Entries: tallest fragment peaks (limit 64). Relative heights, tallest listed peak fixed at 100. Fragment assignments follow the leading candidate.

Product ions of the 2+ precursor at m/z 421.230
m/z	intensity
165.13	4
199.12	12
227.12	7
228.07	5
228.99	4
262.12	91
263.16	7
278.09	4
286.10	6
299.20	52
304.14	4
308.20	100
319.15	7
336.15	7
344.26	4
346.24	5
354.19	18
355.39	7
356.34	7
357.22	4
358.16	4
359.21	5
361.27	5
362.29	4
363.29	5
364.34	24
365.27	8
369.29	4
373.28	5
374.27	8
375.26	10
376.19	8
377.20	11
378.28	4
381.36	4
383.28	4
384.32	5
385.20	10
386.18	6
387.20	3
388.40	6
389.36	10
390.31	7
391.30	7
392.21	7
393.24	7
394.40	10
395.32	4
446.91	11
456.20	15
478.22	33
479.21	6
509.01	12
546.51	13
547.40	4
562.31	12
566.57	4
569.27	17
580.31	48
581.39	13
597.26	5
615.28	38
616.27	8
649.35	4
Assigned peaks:
y(2)	262.12
y(3)	377.20
y(4)	478.22
y(5)	615.28
y(5) 2+	308.20
b(2)	227.12
b(3)	364.34
b(5)	580.31
y(3)-H2O	359.21
y(5)-H2O	597.26
b(3)-H2O	346.24
b(5)-H2O	562.31
b(6)-H2O	649.35
a(2)	199.12
a(3)	336.15
b(3) iso1	365.27
y(4) iso1	479.21
b(5) iso1	581.39
y(5) iso1	616.27
Best candidate: LIHTDSR (fairly confident, 95%)
Molecular formula: C35H60N12O12
Calculated mass: 840.4454 Da
Share of listed intensity explained: 55%
Protein: Ubiquinol-cytochrome c reductase subunit 7 (TCDM_13931, V5B398)
Neutral mass: 840.445 Da

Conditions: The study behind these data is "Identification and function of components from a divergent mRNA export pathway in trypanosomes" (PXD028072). The sample was prepared from Trypanosoma cruzi Dm28c. The sample: strain: Dm28c; genotype: wild type. Digestion protease: trypsin. The peptides were measured on LTQ Orbitrap XL ETD. Fragment tolerance: 0.5 m/z.